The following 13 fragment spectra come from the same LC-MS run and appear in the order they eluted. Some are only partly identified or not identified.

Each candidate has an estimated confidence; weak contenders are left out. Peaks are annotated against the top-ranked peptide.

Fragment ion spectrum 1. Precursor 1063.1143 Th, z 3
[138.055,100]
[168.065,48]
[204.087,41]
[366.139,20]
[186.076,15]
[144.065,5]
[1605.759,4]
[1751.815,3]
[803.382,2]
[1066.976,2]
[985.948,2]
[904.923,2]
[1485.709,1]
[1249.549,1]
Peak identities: -
Top hit: none found

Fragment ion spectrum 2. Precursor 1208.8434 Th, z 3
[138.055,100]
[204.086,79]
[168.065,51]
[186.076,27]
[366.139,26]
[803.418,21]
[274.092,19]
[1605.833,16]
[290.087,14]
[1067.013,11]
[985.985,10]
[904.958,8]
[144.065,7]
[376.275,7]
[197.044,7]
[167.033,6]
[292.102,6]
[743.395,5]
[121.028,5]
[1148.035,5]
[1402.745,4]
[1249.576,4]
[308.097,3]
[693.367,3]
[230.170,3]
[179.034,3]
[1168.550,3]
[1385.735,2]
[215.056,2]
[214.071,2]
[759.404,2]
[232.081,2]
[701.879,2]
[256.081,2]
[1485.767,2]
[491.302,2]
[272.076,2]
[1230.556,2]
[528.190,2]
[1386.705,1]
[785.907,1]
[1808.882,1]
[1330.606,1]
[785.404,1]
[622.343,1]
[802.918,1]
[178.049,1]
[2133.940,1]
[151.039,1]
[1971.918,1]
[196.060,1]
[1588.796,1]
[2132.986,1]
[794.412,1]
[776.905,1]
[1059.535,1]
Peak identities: 138.06 (oxonium HexNAc fragment); 144.07 (oxonium HexNAc fragment); 168.07 (oxonium HexNAc-2H2O); 186.08 (oxonium HexNAc-H2O); 204.09 (oxonium HexNAc); 230.17 (cleaved tag); 274.09 (oxonium NeuAc-H2O); 290.09 (oxonium NeuGc-H2O); 292.10 (oxonium NeuAc); 308.10 (oxonium NeuGc); 366.14 (oxonium HexHexNAc); 376.28 (y1); 491.30 (y2); 528.19 (oxonium Hex2HexNAc); 622.34 (y3); 701.88 (Y0^2); 759.40 (y4); 803.42 (Y1^2); 904.96 (Y2^2); 985.99 (Y3^2); 1067.01 (Y4^2); 1148.04 (Y5^2); 1402.75 (Y0); 1605.83 (Y1)
Top hit: (+229.16)-N(+2220.77)ATQHMDK(+229.16) isolated at M+1
Chance of being right: 90%
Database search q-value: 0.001 | Taxon: Bos taurus

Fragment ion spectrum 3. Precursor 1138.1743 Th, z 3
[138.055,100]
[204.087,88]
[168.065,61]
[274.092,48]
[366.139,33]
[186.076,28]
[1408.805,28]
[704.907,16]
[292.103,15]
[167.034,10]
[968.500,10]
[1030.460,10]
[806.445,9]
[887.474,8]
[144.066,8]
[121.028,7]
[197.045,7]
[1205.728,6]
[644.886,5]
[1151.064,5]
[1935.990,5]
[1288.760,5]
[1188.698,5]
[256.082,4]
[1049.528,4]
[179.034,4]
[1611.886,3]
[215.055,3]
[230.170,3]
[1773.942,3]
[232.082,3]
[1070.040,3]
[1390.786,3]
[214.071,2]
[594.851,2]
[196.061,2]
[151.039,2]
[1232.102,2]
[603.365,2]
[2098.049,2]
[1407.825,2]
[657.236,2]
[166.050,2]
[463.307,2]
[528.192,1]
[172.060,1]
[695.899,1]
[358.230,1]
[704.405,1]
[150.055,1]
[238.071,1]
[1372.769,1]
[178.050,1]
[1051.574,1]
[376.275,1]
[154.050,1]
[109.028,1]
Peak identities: 138.06 (oxonium HexNAc fragment); 144.07 (oxonium HexNAc fragment); 168.07 (oxonium HexNAc-2H2O); 186.08 (oxonium HexNAc-H2O); 204.09 (oxonium HexNAc); 230.17 (cleaved tag); 274.09 (oxonium NeuAc-H2O); 292.10 (oxonium NeuAc); 358.23 (b1); 366.14 (oxonium HexHexNAc); 376.28 (y1); 463.31 (y2); 528.19 (oxonium Hex2HexNAc); 603.37 (Y0^2); 657.24 (oxonium HexHexNAcNeuAc); 704.91 (Y1^2); 806.45 (Y2^2); 887.47 (Y3^2); 968.50 (Y4^2); 1049.53 (Y5^2); 1205.73 (Y0); 1408.81 (Y1); 1611.89 (Y2); 1773.94 (Y3); 1935.99 (Y4); 2098.05 (Y5)
Top hit: (+229.16)-QN(+2204.77)GTLSK(+229.16) isolated at M+2
Chance of being right: 90%
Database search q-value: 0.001

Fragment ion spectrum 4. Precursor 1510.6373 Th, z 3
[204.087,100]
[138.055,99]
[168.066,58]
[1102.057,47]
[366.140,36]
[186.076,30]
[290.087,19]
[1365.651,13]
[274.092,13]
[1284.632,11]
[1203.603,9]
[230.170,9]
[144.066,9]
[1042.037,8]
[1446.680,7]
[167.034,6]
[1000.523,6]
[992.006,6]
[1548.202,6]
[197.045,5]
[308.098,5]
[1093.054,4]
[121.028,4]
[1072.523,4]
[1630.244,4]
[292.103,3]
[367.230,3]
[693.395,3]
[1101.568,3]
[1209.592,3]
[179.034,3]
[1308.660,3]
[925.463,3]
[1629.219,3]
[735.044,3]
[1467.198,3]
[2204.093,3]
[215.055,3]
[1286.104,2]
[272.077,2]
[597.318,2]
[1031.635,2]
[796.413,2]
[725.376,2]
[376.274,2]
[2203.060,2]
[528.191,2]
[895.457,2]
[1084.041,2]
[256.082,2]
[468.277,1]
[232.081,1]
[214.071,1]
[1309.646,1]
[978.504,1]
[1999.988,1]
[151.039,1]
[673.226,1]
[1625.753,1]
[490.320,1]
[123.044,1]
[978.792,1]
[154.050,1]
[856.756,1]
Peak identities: 138.06 (oxonium HexNAc fragment); 144.07 (oxonium HexNAc fragment); 168.07 (oxonium HexNAc-2H2O); 186.08 (oxonium HexNAc-H2O); 204.09 (oxonium HexNAc); 230.17 (cleaved tag); 274.09 (oxonium NeuAc-H2O); 290.09 (oxonium NeuGc-H2O); 292.10 (oxonium NeuAc); 308.10 (oxonium NeuGc); 366.14 (oxonium HexHexNAc); 367.23 (b1); 376.27 (y1); 468.28 (b2); 490.32 (y2); 528.19 (oxonium Hex2HexNAc); 597.32 (b3); 725.38 (b4); 735.04 (Y1^3); 796.41 (b5); 856.76 (Y3^3); 925.46 (b6); 1000.52 (Y0^2); 1072.52 (b7); 1102.06 (Y1^2); 1203.60 (Y2^2); 1209.59 (b8); 1284.63 (Y3^2); 1308.66 (b9); 1365.65 (Y4^2); 1446.68 (Y5^2); 1999.99 (Y0)
Top hit: (+229.16)-HTEQAEFHVSDN(+2527.86)K(+229.16) isolated at M+2
Chance of being right: 90%
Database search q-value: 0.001

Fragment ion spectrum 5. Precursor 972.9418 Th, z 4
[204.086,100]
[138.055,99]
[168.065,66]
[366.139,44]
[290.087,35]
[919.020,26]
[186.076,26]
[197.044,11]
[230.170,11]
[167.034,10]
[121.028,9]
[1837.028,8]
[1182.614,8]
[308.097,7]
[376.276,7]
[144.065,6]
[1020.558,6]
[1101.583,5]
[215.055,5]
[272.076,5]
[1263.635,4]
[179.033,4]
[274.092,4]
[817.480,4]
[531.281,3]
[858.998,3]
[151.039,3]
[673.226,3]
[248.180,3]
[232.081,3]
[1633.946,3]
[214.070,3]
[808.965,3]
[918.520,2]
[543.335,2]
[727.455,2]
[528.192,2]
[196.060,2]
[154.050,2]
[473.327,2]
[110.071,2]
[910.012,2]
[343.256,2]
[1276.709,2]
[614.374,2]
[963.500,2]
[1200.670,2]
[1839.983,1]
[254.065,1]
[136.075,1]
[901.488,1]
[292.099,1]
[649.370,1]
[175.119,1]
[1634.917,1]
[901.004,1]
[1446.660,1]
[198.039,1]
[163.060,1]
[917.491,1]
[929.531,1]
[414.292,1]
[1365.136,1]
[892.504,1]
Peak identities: 138.06 (oxonium HexNAc fragment); 144.07 (oxonium HexNAc fragment); 168.07 (oxonium HexNAc-2H2O); 186.08 (oxonium HexNAc-H2O); 204.09 (oxonium HexNAc); 230.17 (cleaved tag); 290.09 (oxonium NeuGc-H2O); 308.10 (oxonium NeuGc); 343.26 (b1); 366.14 (oxonium HexHexNAc); 376.28 (y1); 414.29 (b2); 528.19 (oxonium Hex2HexNAc); 543.34 (b3); 614.37 (b4); 727.46 (b5); 817.48 (Y0^2); 919.02 (Y1^2); 1020.56 (Y2^2); 1101.58 (Y3^2); 1182.61 (Y4^2); 1263.64 (Y5^2); 1633.95 (Y0); 1837.03 (Y1)
Top hit: (+229.16)-LAEALTTSQNK(+229.16) with an N-glycan of about 2254 Da, composition not settled, taking the precursor as the M+1 isotope peak
Chance of being right: 90%

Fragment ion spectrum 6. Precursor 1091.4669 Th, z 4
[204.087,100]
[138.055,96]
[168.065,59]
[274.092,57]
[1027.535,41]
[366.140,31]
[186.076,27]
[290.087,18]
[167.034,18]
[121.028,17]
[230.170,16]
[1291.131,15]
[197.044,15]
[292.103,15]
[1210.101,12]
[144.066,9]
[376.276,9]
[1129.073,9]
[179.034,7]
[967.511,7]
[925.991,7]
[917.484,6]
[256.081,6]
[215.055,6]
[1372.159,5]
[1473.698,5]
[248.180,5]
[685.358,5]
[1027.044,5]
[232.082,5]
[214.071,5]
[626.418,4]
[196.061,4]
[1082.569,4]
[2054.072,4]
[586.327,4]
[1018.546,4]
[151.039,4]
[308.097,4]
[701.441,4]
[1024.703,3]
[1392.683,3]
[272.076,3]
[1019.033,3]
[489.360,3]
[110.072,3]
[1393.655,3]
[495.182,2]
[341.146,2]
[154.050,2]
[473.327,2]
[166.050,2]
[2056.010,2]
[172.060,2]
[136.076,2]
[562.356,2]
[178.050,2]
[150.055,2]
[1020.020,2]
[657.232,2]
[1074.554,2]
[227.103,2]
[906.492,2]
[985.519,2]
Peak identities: 110.07 (imm. H); 138.06 (oxonium HexNAc fragment); 144.07 (oxonium HexNAc fragment); 168.07 (oxonium HexNAc-2H2O); 186.08 (oxonium HexNAc-H2O); 204.09 (oxonium HexNAc); 230.17 (cleaved tag); 274.09 (oxonium NeuAc-H2O); 290.09 (oxonium NeuGc-H2O); 292.10 (oxonium NeuAc); 308.10 (oxonium NeuGc); 366.14 (oxonium HexHexNAc); 376.28 (y1); 489.36 (y2); 626.42 (y3); 657.23 (oxonium HexHexNAcNeuAc); 685.36 (Y1^3); 925.99 (Y0^2); 1027.54 (Y1^2); 1129.07 (Y2^2); 1210.10 (Y3^2); 1291.13 (Y4^2); 1372.16 (Y5^2); 2054.07 (Y1)
Top hit: (+229.16)-NENFN(+2511.86)FTEHLK(+229.16)
Chance of being right: 90%
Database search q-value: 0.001 | Taxon: Bos taurus

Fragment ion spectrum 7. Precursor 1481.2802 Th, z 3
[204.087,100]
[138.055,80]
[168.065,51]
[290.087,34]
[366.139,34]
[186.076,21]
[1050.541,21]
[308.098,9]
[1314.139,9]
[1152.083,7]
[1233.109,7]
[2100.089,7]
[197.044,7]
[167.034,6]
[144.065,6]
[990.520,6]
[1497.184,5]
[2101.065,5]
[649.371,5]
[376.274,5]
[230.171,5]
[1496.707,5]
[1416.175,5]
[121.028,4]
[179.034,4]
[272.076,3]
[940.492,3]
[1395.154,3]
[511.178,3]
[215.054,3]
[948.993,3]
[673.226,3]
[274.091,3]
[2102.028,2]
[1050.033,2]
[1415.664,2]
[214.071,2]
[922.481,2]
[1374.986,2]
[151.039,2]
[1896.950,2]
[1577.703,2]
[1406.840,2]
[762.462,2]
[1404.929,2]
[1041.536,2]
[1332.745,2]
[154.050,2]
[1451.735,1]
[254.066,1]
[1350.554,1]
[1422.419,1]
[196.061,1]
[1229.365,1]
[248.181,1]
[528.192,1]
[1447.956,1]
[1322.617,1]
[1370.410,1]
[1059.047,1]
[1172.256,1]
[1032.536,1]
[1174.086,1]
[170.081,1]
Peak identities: 138.06 (oxonium HexNAc fragment); 144.07 (oxonium HexNAc fragment); 168.07 (oxonium HexNAc-2H2O); 186.08 (oxonium HexNAc-H2O); 204.09 (oxonium HexNAc); 230.17 (cleaved tag); 290.09 (oxonium NeuGc-H2O); 308.10 (oxonium NeuGc); 366.14 (oxonium HexHexNAc); 376.27 (y1); 528.19 (oxonium Hex2HexNAc); 649.37 (y4); 762.46 (y5); 922.48 (y6); 948.99 (Y0^2); 1050.54 (Y1^2); 1152.08 (Y2^2); 1233.11 (Y3^2); 1314.14 (Y4^2); 1395.15 (Y5^2); 2100.09 (Y1)
Top hit: (+229.16)-N(+2543.85)SSLC(+57.02)ALC(+57.02)IGSEK(+229.16) isolated at M+1
Chance of being right: 90%
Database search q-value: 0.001 | Taxon: Bos taurus

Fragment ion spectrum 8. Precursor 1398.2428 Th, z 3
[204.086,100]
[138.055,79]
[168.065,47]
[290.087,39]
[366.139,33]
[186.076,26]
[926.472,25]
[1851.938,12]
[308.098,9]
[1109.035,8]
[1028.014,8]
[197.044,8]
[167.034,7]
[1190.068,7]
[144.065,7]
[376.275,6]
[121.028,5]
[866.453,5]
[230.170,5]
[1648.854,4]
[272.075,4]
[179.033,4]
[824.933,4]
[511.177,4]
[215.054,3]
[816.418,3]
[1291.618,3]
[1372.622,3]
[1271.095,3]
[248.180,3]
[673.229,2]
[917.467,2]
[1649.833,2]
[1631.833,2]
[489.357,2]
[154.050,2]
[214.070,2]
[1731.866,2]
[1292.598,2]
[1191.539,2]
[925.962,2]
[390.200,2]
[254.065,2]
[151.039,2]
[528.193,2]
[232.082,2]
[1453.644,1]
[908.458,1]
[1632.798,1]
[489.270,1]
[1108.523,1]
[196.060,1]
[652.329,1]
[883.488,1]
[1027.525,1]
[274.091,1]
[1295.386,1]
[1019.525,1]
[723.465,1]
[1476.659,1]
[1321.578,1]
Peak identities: 138.06 (oxonium HexNAc fragment); 144.07 (oxonium HexNAc fragment); 168.07 (oxonium HexNAc-2H2O); 186.08 (oxonium HexNAc-H2O); 204.09 (oxonium HexNAc); 230.17 (cleaved tag); 290.09 (oxonium NeuGc-H2O); 308.10 (oxonium NeuGc); 366.14 (oxonium HexHexNAc); 376.28 (y1); 390.20 (b1); 489.27 (b2); 489.36 (y2); 528.19 (oxonium Hex2HexNAc); 652.33 (b3); 723.47 (y4); 824.93 (Y0^2); 866.45 (y5-NH3); 883.49 (y5); 926.47 (Y1^2); 1028.01 (Y2^2); 1109.04 (Y3^2); 1190.07 (Y4^2); 1271.10 (Y5^2); 1648.85 (Y0); 1851.94 (Y1)
Top hit: (+229.16)-C(+57.02)VYN(+2543.85)C(+57.02)SFIK(+229.16)
Chance of being right: 90%
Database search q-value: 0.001

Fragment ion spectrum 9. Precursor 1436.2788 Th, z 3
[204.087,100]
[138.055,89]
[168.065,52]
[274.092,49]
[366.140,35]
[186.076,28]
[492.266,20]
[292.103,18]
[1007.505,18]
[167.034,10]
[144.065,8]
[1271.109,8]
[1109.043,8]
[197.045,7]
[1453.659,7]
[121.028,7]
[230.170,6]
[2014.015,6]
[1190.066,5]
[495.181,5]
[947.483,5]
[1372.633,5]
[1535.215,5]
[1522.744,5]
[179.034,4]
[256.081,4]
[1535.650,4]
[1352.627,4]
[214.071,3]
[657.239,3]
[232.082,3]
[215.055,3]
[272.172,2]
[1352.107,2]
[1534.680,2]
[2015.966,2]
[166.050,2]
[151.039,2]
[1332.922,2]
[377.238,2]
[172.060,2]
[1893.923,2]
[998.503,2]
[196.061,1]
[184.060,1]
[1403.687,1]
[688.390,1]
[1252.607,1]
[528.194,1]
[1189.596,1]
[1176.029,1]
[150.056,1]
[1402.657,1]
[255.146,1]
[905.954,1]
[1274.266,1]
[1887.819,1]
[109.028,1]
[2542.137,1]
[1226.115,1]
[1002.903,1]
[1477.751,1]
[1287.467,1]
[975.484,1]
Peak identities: 138.06 (oxonium HexNAc fragment); 144.07 (oxonium HexNAc fragment); 168.07 (oxonium HexNAc-2H2O); 186.08 (oxonium HexNAc-H2O); 204.09 (oxonium HexNAc); 230.17 (cleaved tag); 255.15 (y2-NH3); 272.17 (y2); 274.09 (oxonium NeuAc-H2O); 292.10 (oxonium NeuAc); 366.14 (oxonium HexHexNAc); 377.24 (b1); 492.27 (b2); 528.19 (oxonium Hex2HexNAc); 657.24 (oxonium HexHexNAcNeuAc); 688.39 (b4); 905.95 (Y0^2); 975.48 (b7); 1007.51 (Y1^2); 1109.04 (Y2^2); 1190.07 (Y3^2); 1271.11 (Y4^2); 1352.11 (Y5^2); 1522.74 (b12-NH3); 2014.02 (Y1)
Top hit: (+229.16)-FDPVTGEVNSTYPR carrying about 2496 Da of N-glycan of unsettled composition
Chance of being right: 90%

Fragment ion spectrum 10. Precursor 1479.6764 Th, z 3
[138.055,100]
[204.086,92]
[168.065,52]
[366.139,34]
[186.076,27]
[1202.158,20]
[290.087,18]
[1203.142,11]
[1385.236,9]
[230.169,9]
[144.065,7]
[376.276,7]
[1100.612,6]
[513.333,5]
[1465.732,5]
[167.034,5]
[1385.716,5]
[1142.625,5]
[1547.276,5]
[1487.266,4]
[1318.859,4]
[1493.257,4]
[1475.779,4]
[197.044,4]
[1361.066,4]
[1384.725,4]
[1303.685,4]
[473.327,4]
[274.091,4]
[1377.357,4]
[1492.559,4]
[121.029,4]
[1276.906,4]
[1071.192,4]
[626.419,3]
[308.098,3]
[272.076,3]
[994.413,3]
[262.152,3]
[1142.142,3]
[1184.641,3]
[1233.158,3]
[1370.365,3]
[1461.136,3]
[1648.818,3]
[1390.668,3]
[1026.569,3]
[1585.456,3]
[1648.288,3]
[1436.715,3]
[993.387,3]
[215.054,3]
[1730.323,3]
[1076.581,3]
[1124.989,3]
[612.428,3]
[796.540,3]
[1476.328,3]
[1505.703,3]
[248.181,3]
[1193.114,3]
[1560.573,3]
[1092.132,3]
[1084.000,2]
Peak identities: 138.06 (oxonium HexNAc fragment); 144.07 (oxonium HexNAc fragment); 168.07 (oxonium HexNAc-2H2O); 186.08 (oxonium HexNAc-H2O); 204.09 (oxonium HexNAc); 230.17 (cleaved tag); 290.09 (oxonium NeuGc-H2O); 308.10 (oxonium NeuGc); 366.14 (oxonium HexHexNAc); 376.28 (y1); 513.33 (y2); 626.42 (y3); 1026.57 (y7); 1100.61 (Y0^2); 1202.16 (Y1^2); 1303.69 (Y2^2); 1384.73 (Y3^2); 1385.24 (Y3^2 iso1); 1465.73 (Y4^2)
Top hit: (+229.16)-GLGFN(+2236.76)LTELAEAEIHK(+229.16)
Chance of being right: 90%
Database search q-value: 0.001 | Taxon: Bos taurus

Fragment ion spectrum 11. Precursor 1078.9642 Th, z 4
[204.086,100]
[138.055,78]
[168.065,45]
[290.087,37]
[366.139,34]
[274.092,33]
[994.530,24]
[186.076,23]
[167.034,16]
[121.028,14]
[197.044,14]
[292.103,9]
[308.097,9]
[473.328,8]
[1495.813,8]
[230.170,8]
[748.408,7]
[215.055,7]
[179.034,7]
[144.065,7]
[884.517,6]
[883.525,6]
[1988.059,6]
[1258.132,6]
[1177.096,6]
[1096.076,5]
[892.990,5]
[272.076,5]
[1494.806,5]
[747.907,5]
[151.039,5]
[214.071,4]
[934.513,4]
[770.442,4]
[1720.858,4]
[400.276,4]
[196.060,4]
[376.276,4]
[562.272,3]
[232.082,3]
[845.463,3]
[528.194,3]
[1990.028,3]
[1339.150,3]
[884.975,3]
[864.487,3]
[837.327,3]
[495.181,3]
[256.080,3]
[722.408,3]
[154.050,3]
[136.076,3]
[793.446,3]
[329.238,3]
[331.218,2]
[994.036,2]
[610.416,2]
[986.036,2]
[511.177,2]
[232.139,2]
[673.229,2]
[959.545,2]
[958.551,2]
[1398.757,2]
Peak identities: 138.06 (oxonium HexNAc fragment); 144.07 (oxonium HexNAc fragment); 168.07 (oxonium HexNAc-2H2O); 186.08 (oxonium HexNAc-H2O); 204.09 (oxonium HexNAc); 230.17 (cleaved tag); 274.09 (oxonium NeuAc-H2O); 290.09 (oxonium NeuGc-H2O); 292.10 (oxonium NeuAc); 308.10 (oxonium NeuGc); 331.22 (b1); 366.14 (oxonium HexHexNAc); 376.28 (y1); 528.19 (oxonium Hex2HexNAc); 722.41 (b4); 793.45 (b5); 864.49 (b6); 892.99 (Y0^2); 994.53 (Y1^2); 1096.08 (Y2^2); 1177.10 (Y3^2); 1258.13 (Y4^2); 1339.15 (Y5^2); 1988.06 (Y1)
Top hit: (+229.16)-TFMLAASWN(+2527.86)GTK(+229.16)
Chance of being right: 90%
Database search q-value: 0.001

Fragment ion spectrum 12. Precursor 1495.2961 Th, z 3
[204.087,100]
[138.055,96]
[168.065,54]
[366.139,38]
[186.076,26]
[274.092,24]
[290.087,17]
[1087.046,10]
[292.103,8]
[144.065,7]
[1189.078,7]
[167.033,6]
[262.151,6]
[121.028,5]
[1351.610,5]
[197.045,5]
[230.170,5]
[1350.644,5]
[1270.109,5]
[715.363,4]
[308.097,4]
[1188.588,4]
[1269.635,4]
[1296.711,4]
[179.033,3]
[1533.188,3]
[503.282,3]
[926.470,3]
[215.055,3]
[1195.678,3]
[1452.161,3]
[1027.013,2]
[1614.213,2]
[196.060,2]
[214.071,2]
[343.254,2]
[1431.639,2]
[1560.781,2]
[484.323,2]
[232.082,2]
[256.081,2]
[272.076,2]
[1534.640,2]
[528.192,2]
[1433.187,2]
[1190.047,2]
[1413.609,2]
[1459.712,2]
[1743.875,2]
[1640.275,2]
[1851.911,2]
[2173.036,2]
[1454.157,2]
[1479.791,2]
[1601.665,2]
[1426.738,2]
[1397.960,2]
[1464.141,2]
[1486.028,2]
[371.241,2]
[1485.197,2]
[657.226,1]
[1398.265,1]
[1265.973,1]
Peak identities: 138.06 (oxonium HexNAc fragment); 144.07 (oxonium HexNAc fragment); 168.07 (oxonium HexNAc-2H2O); 186.08 (oxonium HexNAc-H2O); 204.09 (oxonium HexNAc); 230.17 (cleaved tag); 262.15 (y2); 274.09 (oxonium NeuAc-H2O); 290.09 (oxonium NeuGc-H2O); 292.10 (oxonium NeuAc); 308.10 (oxonium NeuGc); 343.25 (b1); 366.14 (oxonium HexHexNAc); 503.28 (b2); 528.19 (oxonium Hex2HexNAc); 657.23 (oxonium HexHexNAcNeuAc); 715.36 (b4); 1087.05 (Y1^2); 1188.59 (Y2^2); 1269.64 (b9); 1350.64 (Y4^2); 1479.79 (b11)
Top hit: (+229.16)-LC(+57.02)PDC(+57.02)PLLAPLN(+2511.86)DSR isolated at M+2
Chance of being right: 90%
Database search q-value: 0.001 | Taxon: Bos taurus

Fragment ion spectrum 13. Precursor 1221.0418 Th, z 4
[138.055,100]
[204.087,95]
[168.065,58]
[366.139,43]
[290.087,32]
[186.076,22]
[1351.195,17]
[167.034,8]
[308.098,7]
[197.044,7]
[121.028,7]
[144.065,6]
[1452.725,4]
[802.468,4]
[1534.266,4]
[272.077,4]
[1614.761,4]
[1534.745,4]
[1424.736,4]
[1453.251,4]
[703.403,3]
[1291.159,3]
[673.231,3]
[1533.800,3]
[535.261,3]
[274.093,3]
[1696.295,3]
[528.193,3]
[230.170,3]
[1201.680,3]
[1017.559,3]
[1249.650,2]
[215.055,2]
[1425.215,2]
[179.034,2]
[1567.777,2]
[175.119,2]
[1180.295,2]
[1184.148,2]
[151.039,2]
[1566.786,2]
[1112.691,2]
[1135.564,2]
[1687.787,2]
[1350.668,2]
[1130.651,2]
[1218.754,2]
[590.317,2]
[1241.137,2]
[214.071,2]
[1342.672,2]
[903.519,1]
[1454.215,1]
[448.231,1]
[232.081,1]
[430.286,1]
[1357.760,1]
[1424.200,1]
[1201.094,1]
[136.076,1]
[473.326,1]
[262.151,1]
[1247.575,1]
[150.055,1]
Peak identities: 136.08 (imm. Y); 138.06 (oxonium HexNAc fragment); 144.07 (oxonium HexNAc fragment); 168.07 (oxonium HexNAc-2H2O); 175.12 (y1); 186.08 (oxonium HexNAc-H2O); 204.09 (oxonium HexNAc); 230.17 (cleaved tag); 262.15 (y2); 290.09 (oxonium NeuGc-H2O); 308.10 (oxonium NeuGc); 366.14 (oxonium HexHexNAc); 430.29 (b2); 448.23 (y3); 528.19 (oxonium Hex2HexNAc); 535.26 (y4); 590.32 (b3); 703.40 (b4); 802.47 (b5); 903.52 (b6); 1017.56 (b7); 1130.65 (b8); 1201.68 (b9); 1249.65 (Y0^2); 1351.20 (Y1^2); 1452.73 (Y2^2)
Top hit: (+229.16)-LSC(+57.02)LVTNLASYDGLN(+2382.82)ISWSR
Chance of being right: 90%
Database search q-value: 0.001

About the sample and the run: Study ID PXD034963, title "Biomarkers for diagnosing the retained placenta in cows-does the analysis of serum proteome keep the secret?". Species: Bos taurus. The study asked whether the serum proteome of dairy cows reveals biomarkers of retained placenta. Serum collected 12-24 h after calving from 9 cows with retained placenta and 6 with physiologic puerperium was compared by TMT-labelled LC-MS/MS, with each run holding five samples plus a pooled internal standard. Experimental condition: material: serum; time: 12-24 h after calving; mixed groups: retained placenta and physiologic puerperium samples plus pooled internal standard. For digestion, trypsin was used. The mass spectrometer was Q Exactive.